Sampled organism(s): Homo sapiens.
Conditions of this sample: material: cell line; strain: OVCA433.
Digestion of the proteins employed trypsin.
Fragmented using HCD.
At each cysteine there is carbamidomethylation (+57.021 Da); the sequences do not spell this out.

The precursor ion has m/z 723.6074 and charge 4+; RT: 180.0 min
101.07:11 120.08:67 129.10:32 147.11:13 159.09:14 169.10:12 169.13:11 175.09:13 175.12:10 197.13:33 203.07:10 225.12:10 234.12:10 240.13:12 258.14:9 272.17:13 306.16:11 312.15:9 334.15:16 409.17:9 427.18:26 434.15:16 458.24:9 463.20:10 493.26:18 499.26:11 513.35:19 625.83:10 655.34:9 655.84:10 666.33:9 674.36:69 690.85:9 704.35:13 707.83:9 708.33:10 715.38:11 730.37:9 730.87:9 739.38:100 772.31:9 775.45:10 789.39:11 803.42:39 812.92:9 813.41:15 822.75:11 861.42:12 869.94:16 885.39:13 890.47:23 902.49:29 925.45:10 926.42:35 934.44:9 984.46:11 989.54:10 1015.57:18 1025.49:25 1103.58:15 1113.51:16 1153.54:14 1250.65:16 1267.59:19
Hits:
1. (pyro)-QISDVERDVQNFPAATDEKDKFVEK (99%)
Intensity explained: 54%
Bond coverage: 12 of 24
Protein: Protein diaphanous homolog 1 (DIAPH1, O60610)
Protein's organism: Homo sapiens
Residues whose order the peaks leave open: Q1-I2, E6-D8, A15-E24
Explained peaks: 739.38 y13++, 120.08 immonium F, 926.42 b8, 197.13 a2, 129.10 y1-H2O, 427.18 b4, 1025.49 b9, 1267.59 b11, 493.26 y13+++, 869.94 y15++, 813.41 y14++ isotope, 1153.54 b10, 147.11 y1, 861.42 y15-NH3++, 240.13 int. PAA, 169.10 int. PA, 789.39 y20+++, 101.07 immonium Q, 225.12 b2, 203.07 int. SD, 925.45 y16-NH3++, 708.33 b12++ isotope, 655.84 y11++ isotope, 690.85 y12++, 655.34 y11++, 258.14 y2-H2O, 730.87 y13-NH3++, 707.83 b12++, 409.17 b4-H2O, 312.15 b3, 730.37 y13-H2O++, 812.92 y14++